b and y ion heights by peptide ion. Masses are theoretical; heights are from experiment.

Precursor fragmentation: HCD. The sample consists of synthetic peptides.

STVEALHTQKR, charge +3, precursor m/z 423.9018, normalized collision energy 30
175.119	25 "y1"
189.087	27 "b2"
266.664	1 "y4^2"
303.214	4 "y2"
335.193	33 "y5^2"
391.735	20 "y6^2"
427.254	45 "y7^2"
431.272	8 "y3"
491.775	72 "y8^2"
532.320	48 "y4"
541.309	100 "y9^2"
591.833	8 "y10^2"
669.379	38 "y5"
782.463	12 "y6"
853.500	12 "y7"
982.543	7 "y8"

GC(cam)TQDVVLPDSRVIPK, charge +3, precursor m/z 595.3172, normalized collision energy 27
147.113	7 "y1"
218.059	34 "b2"
244.166	35 "y2"
319.107	7 "b3"
350.229	21 "y6^2"
357.250	1 "y3"
447.166	2 "b4"
456.269	33 "y8^2"
512.811	26 "y9^2"
562.193	3 "b5"
562.345	35 "y10^2"
611.880	28 "y11^2"
661.261	3 "b6"
669.393	71 "y12^2"
699.451	6 "y6"
733.422	45 "y13^2"
760.329	3 "b7"
783.946	100 "y14^2"
814.478	2 "y7"
873.413	5 "b8"
911.531	43 "y8"
1024.615	12 "y9"
1123.683	6 "y10"
1337.779	2 "y12"

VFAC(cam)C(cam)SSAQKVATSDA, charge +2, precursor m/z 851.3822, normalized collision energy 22
205.082	29 "y2"
247.144	69 "b2"
292.114	55 "y3"
318.181	49 "b3"
393.162	73 "y4"
464.199	37 "y5"
478.212	19 "b4"
563.267	22 "y6"
619.786	14 "b11^2"
638.242	22 "b5"
655.305	18 "b12^2"
691.362	44 "y7"
692.795	23 "y13^2"
705.829	37 "b13^2"
725.275	15 "b6"
728.314	73 "y14^2"
801.848	24 "y15^2"
806.858	58 "b15^2"
819.421	31 "y8"
883.344	13 "b8"
890.458	35 "y9"
977.490	47 "y10"
1011.402	41 "b9"
1064.522	65 "y11"
1139.497	14 "b10"
1224.552	74 "y12"
1238.566	99 "b11"
1309.603	100 "b12"
1384.583	43 "y13"
1410.650	18 "b13"
1455.620	41 "y14"

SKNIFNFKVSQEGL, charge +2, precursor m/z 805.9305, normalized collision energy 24
132.102	7 "y1"
189.123	7 "y2"
216.134	87 "b2"
318.166	24 "y3"
330.177	38 "b3"
443.261	69 "b4"
446.225	12 "y4"
533.257	31 "y5"
583.322	2 "b10^2"
590.330	45 "b5"
632.325	19 "y6"
647.351	21 "b11^2"
698.367	8 "y12^2"
704.373	19 "b6"
711.872	97 "b12^2"
740.383	45 "b13^2"
760.420	44 "y7"
762.414	12 "y13^2"
851.441	32 "b7"
907.488	35 "y8"
979.536	21 "b8"
1021.531	52 "y9"
1078.604	41 "b9"
1165.636	15 "b10"
1168.600	100 "y10"
1281.684	28 "y11"
1293.695	16 "b11"
1395.727	57 "y12"

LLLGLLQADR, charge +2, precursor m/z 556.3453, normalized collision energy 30
175.119	9 "y1"
227.175	58 "b2"
290.146	2 "y2"
301.666	2 "y5^2"
340.259	3 "b3"
358.208	3 "y6^2"
361.183	9 "y3"
397.281	13 "b4"
443.261	14 "y8^2"
489.242	25 "y4"
499.803	2 "y9^2"
510.365	4 "b5"
602.326	40 "y5"
623.449	1 "b6"
715.410	15 "y6"
772.431	89 "y7"
885.515	100 "y8"
998.599	8 "y9"

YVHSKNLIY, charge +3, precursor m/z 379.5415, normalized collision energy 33
182.081	100 "y1"
263.139	9 "b2"
308.166	1 "b5^2"
365.188	7 "b6^2"
400.198	28 "b3"
421.730	5 "b7^2"
487.230	8 "b4"
615.325	11 "b5"
729.368	13 "b6"
842.452	9 "b7"

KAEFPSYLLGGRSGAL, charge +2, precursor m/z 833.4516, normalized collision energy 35
132.102	2 "y1"
200.139	12 "b2"
329.182	14 "b3"
476.250	21 "b4"
503.294	2 "y5"
560.315	4 "y6"
582.308	2 "b11^2"
595.830	4 "y12^2"
617.337	26 "y7"
669.364	2 "y13^2"
730.421	21 "y8"
769.404	2 "y15^2"
823.398	2 "b7"
843.505	18 "y9"
936.483	2 "b8"
1006.568	10 "y10"
1049.567	2 "b9"
1093.600	17 "y11"
1190.653	100 "y12"
1337.721	11 "y13"
1466.764	5 "y14"
1537.801	4 "y15"

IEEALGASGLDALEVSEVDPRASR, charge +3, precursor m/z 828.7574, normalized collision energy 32
175.119	7 "y1"
243.134	29 "b2"
293.675	10 "y5^2"
333.188	2 "y3"
372.177	17 "b3"
443.214	17 "b4"
558.294	2 "y10^2"
586.342	100 "y5"
679.357	2 "y12^2"
684.356	2 "b7"
714.876	18 "y13^2"
772.389	7 "y14^2"
828.410	11 "b9"
828.931	17 "y15^2"
857.442	13 "y16^2"
900.958	21 "y17^2"
936.477	12 "y18^2"
964.987	51 "y19^2"
1016.512	3 "y9"
1021.529	14 "y20^2"
1057.048	9 "y21^2"
1121.569	6 "y22^2"

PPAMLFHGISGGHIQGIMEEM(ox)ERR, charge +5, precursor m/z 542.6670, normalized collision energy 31
166.114	42 "y2^2"
175.119	38 "y1"
195.113	8 "b2"
266.150	13 "b3"
304.153	6 "y4^2"
331.220	17 "y2"
368.674	18 "y5^2"
397.190	21 "b4"
397.705	29 "b7^2"
426.215	50 "b8^2"
434.885	29 "b13^3"
469.895	5 "y11^3"
472.580	9 "b14^3"
482.757	11 "b9^2"
510.274	40 "b5"
515.266	28 "b15^3"
526.273	13 "b10^2"
534.273	27 "b16^3"
553.596	10 "y14^3"
554.784	12 "b11^2"
571.968	6 "b17^3"
582.607	49 "y15^3"
583.295	67 "b12^2"
583.768	85 "y9^2"
607.298	54 "y4"
620.301	12 "y16^3"
639.309	100 "y17^3"
647.798	86 "y10^2"
651.824	42 "b13^2"
657.343	69 "b6"
684.995	46 "y18^3"
704.340	52 "y11^2"
708.366	16 "b14^2"
734.018	13 "y19^3"
771.712	9 "y20^3"
772.396	17 "b15^2"
794.402	21 "b7"
801.380	6 "y13^2"
815.393	17 "y21^3"
829.891	17 "y14^2"
839.072	8 "y22^3"
851.423	6 "b8"
873.406	52 "y15^2"
958.459	30 "y17^2"
964.507	6 "b9"
1026.989	5 "y18^2"
1165.582	11 "b12"